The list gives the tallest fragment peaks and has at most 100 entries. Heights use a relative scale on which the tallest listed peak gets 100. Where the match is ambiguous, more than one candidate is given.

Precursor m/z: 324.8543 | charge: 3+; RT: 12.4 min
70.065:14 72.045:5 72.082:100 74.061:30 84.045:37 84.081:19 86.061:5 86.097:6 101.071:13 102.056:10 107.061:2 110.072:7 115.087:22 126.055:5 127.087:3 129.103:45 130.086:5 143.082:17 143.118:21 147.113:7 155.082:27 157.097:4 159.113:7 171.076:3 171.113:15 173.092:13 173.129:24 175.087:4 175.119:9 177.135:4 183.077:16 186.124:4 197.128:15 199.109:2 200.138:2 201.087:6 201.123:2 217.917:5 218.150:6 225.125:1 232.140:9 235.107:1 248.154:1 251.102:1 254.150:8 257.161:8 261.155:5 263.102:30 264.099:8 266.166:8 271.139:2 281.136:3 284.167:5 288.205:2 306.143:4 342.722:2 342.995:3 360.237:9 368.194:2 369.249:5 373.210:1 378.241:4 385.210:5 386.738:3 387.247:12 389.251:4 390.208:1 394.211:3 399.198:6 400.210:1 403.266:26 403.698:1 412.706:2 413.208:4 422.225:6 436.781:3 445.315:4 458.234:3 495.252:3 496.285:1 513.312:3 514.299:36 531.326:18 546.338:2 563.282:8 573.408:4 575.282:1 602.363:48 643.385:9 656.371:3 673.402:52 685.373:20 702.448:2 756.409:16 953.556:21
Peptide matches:
  EAVAAQGKAK (99%)
Modifications: none
Monoisotopic mass: 971.5400 Da
Error: +1.1 ppm
Explained intensity: 52%
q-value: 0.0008
Residues whose order the peaks leave open: E1-A2, G7-K8
Explained peaks:
147.113 y1
74.061 y1^2
218.150 y2
403.266 y4
531.326 y5
266.166 y5^2
602.363 y6
673.402 y7
386.738 y8^2
201.087 b2
129.103 y1-H2O
130.086 y1-NH3
200.138 y2-H2O
201.123 y2-NH3
514.299 y5-NH3
656.371 y7-NH3
183.077 b2-H2O
102.056 a1
173.092 a2
257.161 int GKA
271.139 int AAQ
72.082 imm V
84.045 imm E-H2O
84.081 imm K-NH3
101.071 imm Q

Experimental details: Origin (species): Homo sapiens. Experimental condition: extract: MHC class I immunoprecipitated peptides. The spectra come from peptides that were not subjected to protease digestion. Run on orbitrap.